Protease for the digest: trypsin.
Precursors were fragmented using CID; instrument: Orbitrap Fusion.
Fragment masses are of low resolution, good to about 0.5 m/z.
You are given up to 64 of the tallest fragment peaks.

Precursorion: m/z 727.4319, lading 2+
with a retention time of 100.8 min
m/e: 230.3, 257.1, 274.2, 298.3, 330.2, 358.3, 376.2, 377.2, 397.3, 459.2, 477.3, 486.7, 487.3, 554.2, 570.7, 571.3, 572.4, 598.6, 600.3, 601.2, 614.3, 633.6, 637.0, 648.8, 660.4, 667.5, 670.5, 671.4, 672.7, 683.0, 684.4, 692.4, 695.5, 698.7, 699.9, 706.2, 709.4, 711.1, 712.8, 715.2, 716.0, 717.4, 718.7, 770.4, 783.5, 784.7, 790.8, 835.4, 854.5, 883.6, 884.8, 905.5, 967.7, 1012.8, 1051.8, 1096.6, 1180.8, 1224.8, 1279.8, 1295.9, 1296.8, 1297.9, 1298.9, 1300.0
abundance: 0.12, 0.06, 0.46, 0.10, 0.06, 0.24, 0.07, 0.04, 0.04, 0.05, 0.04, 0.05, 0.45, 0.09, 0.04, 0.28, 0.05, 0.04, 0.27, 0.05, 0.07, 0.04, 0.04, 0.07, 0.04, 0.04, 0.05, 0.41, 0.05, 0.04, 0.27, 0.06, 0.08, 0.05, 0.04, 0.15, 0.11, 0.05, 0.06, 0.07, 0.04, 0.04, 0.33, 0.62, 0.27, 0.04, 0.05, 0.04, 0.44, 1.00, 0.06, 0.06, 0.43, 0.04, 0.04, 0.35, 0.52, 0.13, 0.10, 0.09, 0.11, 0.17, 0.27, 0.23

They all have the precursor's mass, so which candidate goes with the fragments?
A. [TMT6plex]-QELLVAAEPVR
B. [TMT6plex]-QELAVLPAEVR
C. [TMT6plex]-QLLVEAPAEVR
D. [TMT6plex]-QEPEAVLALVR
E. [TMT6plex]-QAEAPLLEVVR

B - [TMT6plex]-QELAVLPAEVR.

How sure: very high, 99%
What each peak is: 274.2 = y2; 571.3 = y5; 684.4 = y6; 783.5 = y7; 854.5 = y8; 967.7 = y9; 1096.6 = y10; 358.3 = b1; 487.3 = b2; 600.3 = b3; 671.4 = b4; 770.4 = b5; 883.6 = b6; 1051.8 = b8; 1180.8 = b9; 1279.8 = b10; 257.1 = y2-NH3; 554.2 = y5-NH3; 330.2 = a1; 459.2 = a2; 718.7 = p-H2O++; 601.2 = b3 M+1